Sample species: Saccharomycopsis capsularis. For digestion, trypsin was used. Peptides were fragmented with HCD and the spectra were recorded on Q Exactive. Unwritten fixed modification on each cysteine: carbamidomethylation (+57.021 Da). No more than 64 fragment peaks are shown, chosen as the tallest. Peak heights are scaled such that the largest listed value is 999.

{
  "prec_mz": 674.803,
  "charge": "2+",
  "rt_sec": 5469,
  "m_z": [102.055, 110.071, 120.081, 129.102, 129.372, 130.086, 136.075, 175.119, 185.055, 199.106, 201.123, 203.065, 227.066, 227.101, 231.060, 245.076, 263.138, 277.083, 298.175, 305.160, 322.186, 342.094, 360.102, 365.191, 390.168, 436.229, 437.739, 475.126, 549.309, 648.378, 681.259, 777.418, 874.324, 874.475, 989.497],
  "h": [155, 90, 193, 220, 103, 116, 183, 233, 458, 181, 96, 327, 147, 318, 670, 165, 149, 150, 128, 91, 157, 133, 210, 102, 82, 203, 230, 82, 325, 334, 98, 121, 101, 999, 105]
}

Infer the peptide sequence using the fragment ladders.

The precursor sits at m/z 674.803 with charge 2+, so the neutral mass is 1347.591 Da.

From the C-terminus, the y series, with water plus one proton (19.018) as its origin:
y1 175.119: +156.101 = R
y2 322.186: +147.067 = F
y3 436.229: +114.043 = N
y4 549.309: +113.080 = L/I
y5 648.378: +99.069 = V
y6 777.418: +129.040 = E
y7 874.475: +97.057 = P
y8 989.497: +115.022 = D
Step from the final y ion to the whole peptide (MH+): 359.10 = a gap of unknown composition

Take a proton (1.007) as the start and read the b series from the N-terminus:
b2 231.060: +230.053 = possibly D + D
b3 360.102: +129.042 = E
b4 475.126: +115.024 = D

These singly charged ions give only part of the sequence: [gap 230.053]EDPEVLNFR. L stands for leucine or isoleucine, which have the same mass.

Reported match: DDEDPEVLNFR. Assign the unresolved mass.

DD weighs 230.054, for the gap of 230.053.
The whole peptide comes to 1347.594 Da, against 1347.591 measured.

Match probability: 99%
Assigned peaks: 102.06 imm. E | 120.08 imm. F | 175.12 y(1) | 199.11 internal PE-CO | 203.07 a(2) | 227.07 internal DE-H2O | 227.10 internal PE | 231.06 b(2) | 245.08 internal DE | 305.16 y(2)-NH3 | 322.19 y(2) | 342.09 b(3)-H2O | 360.10 b(3) | 436.23 y(3) | 437.74 y(7)^2 | 475.13 b(4) | 549.31 y(4) | 648.38 y(5) | 777.42 y(6) | 874.48 y(7) | 989.50 y(8)